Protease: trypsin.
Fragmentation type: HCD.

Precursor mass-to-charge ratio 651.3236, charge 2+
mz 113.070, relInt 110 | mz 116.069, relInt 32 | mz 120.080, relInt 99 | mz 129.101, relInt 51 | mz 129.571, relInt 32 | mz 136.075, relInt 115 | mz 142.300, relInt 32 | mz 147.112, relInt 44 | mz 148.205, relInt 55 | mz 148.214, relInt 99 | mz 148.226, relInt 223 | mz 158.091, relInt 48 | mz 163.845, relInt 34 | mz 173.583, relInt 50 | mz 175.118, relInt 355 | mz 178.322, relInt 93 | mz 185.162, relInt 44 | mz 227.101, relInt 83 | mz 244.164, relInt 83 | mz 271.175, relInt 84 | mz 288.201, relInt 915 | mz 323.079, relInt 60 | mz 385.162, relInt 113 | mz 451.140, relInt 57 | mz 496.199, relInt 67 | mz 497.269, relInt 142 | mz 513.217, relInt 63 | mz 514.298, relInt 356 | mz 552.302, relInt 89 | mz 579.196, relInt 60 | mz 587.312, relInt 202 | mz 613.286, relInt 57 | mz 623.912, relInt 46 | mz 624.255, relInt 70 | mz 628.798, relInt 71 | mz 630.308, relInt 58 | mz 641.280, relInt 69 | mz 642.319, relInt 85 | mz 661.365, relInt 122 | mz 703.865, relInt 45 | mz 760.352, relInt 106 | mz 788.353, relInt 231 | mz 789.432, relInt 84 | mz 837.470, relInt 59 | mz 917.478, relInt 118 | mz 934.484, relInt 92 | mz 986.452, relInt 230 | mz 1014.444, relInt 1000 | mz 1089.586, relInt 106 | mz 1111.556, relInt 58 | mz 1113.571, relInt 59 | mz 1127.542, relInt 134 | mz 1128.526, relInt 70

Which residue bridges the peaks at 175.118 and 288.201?
That is a gap of 113.083, so it matches leucine or isoleucine (L/I) (residue mass 113.084).

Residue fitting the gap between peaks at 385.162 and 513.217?
The step is 128.055; glutamine (Q) has residue mass 128.059 and matches it.

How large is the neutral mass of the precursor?
With 1.00728 as the proton mass, (m/z − 1.00728) × 2 = 1300.633 Da.

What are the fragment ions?
1014.44  b7
288.20  y2
514.30  y4
175.12  y1
788.35  b5
986.45  a7
497.27  y4-NH3
1127.54  b8
661.37  y5
917.48  y7
385.16  b2
760.35  a5
120.08  imm(F)
642.32  p-H2O++
789.43  y6
271.18  y2-NH3
227.10  internal-PE
624.26  b4-NH3
641.28  b4
496.20  b3-NH3
513.22  b3
613.29  a4
158.09  y1-NH3

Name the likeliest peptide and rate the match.
C[+125.0477]RQQFPELR (confident, 99%)

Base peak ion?
m/z 1014.444 is labelled b7, which refers to the first 7 residues (CRQQFPE), charge 1+.

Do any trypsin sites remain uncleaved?
1 missed: after R2.

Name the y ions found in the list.
y1, y2, y4, y5, y6 and y7.

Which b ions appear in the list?
b2, b3, b4, b5, b7 and b8.